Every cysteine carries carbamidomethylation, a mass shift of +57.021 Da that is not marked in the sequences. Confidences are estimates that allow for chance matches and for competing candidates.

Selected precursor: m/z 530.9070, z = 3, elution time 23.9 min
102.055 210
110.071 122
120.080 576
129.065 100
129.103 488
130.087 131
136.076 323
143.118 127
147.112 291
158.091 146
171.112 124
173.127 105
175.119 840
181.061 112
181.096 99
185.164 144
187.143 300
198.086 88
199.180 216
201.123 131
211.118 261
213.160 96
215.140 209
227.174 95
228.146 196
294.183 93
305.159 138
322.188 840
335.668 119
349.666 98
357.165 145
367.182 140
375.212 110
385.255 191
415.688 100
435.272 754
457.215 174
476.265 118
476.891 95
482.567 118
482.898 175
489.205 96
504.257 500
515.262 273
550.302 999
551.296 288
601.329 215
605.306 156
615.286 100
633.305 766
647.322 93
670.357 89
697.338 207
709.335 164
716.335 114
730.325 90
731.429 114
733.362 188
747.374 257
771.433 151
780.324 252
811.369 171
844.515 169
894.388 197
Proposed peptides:
* ARFEEM[Oxidation]NM[Oxidation]DLFR (prob. 0.99)
Molecular formula: C67H103N19O22S2 | Calculated monoisotopic mass: 1589.6966 Da | Explained intensity: 52% | Cleavages seen: 10 of 11 | Stretches of unproven order: A1-R2
What each peak is:
m/z 102.06: immonium E
m/z 120.08: immonium F
m/z 158.09: y1-17
m/z 175.12: y1
m/z 211.12: b2-17
m/z 228.15: b2
m/z 305.16: y2-17
m/z 322.19: y2
m/z 375.21: b3
m/z 435.27: y3
m/z 476.27: a4
m/z 504.26: b4
m/z 550.30: y4
m/z 605.31: a5
m/z 615.29: b5-18
m/z 633.31: b5
m/z 697.34: y5
m/z 716.34: b6-64
m/z 780.32: b6
m/z 811.37: y6
m/z 894.39: b7

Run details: This one is from Arabidopsis thaliana. Recorded for this sample: strain: Col-0; material: seedling nuclei; time: 15-day-old seedlings; medium: MS medium with 1% sucrose; extract: nuclear protein extract. Proteolysis was carried out with trypsin. For these measurements the instrument was Q Exactive Plus.